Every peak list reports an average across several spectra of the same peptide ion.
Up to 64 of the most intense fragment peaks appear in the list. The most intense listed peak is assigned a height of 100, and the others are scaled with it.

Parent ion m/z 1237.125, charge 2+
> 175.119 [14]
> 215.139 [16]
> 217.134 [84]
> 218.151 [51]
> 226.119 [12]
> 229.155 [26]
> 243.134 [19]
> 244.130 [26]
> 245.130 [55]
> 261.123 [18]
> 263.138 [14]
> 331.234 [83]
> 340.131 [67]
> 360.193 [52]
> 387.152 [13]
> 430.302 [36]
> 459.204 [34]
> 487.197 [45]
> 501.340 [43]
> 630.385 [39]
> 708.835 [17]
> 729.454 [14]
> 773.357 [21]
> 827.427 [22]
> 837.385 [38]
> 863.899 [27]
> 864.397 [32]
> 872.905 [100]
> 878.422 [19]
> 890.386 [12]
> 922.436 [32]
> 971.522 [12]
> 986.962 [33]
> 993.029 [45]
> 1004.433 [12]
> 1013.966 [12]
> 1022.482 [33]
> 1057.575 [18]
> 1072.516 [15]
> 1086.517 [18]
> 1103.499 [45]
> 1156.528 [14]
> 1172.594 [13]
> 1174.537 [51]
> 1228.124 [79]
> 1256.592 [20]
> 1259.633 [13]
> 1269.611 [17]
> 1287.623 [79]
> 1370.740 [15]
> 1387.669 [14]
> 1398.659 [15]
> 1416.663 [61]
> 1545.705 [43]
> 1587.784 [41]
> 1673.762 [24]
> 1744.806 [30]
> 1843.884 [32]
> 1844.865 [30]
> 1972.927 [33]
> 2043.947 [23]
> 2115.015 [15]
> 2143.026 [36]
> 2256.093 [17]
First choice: ELMDNMRNVALEEQAVEAVLAK [confident]
Modified residues: none; Chemical formula: C104H177N29O36S2; Calculated monoisotopic mass: 2472.2352 Da; Explained intensity: 76%; Bonds covered: 17 of 21; Source protein: Trigger factor (tig, P0A850); Location: 393-414; Taxon: Escherichia coli; Stretches of unproven order: M3-D4, N5-R7, A21-K22
Matched peaks: 215.14 (a2) | 217.13 (int. LM-CO) | 218.15 (y2) | 243.13 (b2) | 245.13 (int. LM) | 331.23 (y3) | 387.15 (int. EEQ) | 430.30 (y4) | 501.34 (y5) | 630.39 (y6) | 708.84 (b12++) | 729.45 (y7) | 773.36 (b13++) | 837.39 (b14++) | 863.90 (b15-H2O++) | 864.40 (b15-NH3++) | 872.91 (b15++) | 890.39 (b7) | 922.44 (b16++) | 986.96 (b17++) | 993.03 (y18++) | 1004.43 (b8) | 1013.97 (b18-NH3++) | 1022.48 (b18++) | 1103.50 (b9) | 1156.53 (b10-H2O) | 1172.59 (y21++) | 1174.54 (b10) | 1228.12 (prec-H2O++) | 1259.63 (a11) | 1269.61 (b11-H2O) | 1287.62 (b11) | 1370.74 (y13) | 1398.66 (b12-H2O) | 1416.66 (b12) | 1545.71 (b13) | 1673.76 (b14) | 1744.81 (b15) | 1843.88 (b16) | 1844.87 (b16 isotope) | 1972.93 (b17) | 2043.95 (b18) | 2115.02 (a19) | 2143.03 (b19) | 2256.09 (b20)

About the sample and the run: Organism: Escherichia coli. The peptide ions were fragmented by HCD.